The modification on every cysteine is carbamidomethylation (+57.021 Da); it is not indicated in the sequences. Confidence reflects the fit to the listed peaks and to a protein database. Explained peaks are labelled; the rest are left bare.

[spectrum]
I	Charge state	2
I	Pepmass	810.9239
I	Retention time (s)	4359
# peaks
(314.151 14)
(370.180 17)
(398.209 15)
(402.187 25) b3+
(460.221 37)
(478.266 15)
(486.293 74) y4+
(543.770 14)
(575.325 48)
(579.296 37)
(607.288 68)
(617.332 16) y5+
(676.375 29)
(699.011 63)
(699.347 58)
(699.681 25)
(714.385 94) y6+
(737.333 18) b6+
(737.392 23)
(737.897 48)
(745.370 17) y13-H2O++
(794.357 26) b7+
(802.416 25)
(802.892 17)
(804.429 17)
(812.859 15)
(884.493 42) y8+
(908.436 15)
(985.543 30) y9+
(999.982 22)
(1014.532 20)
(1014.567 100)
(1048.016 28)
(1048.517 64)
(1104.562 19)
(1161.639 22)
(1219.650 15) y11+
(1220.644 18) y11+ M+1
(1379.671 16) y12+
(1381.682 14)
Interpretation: LQCSFTGLPMPELK (very likely)
Formula: C72H117N17O21S2 | Theoretical neutral mass: 1619.8051 Da | Precursor mass error: +17.3 ppm | Explained intensity: 31% | Bonds covered: 8 of 13 | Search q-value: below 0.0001 | Order not shown by the fragments: L1-Q2, S4-F5, P11-K14

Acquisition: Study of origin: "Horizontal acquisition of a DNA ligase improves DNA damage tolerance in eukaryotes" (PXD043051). The sample was taken from Adineta vaga. The sample: material: whole animal soluble protein extract. Enzymatic digestion was performed using trypsin. Acquisition instrument: timsTOF Pro.